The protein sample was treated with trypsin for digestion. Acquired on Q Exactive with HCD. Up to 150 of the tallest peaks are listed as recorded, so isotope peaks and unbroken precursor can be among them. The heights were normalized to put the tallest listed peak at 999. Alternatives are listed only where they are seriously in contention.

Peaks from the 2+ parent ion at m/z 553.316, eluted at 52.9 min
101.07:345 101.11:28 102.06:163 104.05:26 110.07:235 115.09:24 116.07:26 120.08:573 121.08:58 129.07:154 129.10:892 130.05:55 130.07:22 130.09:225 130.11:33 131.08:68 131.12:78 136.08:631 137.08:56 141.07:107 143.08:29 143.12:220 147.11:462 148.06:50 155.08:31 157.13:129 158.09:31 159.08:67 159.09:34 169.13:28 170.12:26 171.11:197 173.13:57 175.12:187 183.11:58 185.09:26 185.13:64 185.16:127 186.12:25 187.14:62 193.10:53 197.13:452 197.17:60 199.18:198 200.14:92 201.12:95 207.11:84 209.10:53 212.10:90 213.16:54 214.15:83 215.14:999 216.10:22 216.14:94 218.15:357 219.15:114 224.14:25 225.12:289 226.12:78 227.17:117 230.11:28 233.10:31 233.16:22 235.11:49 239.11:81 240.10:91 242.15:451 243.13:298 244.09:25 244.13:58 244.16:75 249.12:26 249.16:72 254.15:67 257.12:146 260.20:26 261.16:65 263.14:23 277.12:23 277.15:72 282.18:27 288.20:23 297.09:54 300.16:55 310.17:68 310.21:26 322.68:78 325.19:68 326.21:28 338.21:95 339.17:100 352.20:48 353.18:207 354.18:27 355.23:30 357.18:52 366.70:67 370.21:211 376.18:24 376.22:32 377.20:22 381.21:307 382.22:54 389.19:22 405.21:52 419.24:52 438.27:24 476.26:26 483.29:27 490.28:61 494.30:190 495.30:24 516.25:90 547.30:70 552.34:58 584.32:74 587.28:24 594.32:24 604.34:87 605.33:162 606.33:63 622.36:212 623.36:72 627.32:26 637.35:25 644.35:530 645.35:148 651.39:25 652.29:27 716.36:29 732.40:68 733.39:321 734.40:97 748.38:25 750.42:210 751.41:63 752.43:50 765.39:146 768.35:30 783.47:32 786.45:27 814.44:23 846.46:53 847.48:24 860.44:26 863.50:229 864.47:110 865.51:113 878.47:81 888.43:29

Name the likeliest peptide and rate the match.
ELLQQLYAK
Probability correct: 99%

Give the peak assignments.
mz,ion
101.07,Imm-Q
101.11,Imm-K
102.06,a1
129.10,y1-H2O
130.09,y1-NH3
136.08,Imm-Y
137.08,Imm-Y 13C
147.11,y1
200.14,y2-H2O
201.12,y2-NH3
215.14,a2
216.14,a2 13C
218.15,y2
225.12,b2-H2O
243.13,b2
338.21,b3-H2O
355.23,internal-LLQ
370.21,internal-LQQ
381.21,y3
382.22,y3 13C
405.21,internal-QLY
483.29,internal-LLQQ
494.30,y4
495.30,y4 13C
594.32,b5-H2O
605.33,y5-NH3
622.36,y5
623.36,y5 13C
733.39,y6-NH3
750.42,y6
863.50,y7

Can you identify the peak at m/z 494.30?
The ion at m/z 494.30 is y4, corresponding to the last 4 residues (LYAK), charge 1+.

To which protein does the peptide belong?
Trafficking protein particle complex subunit (Bet5, Q9VA95), residues 95 to 103.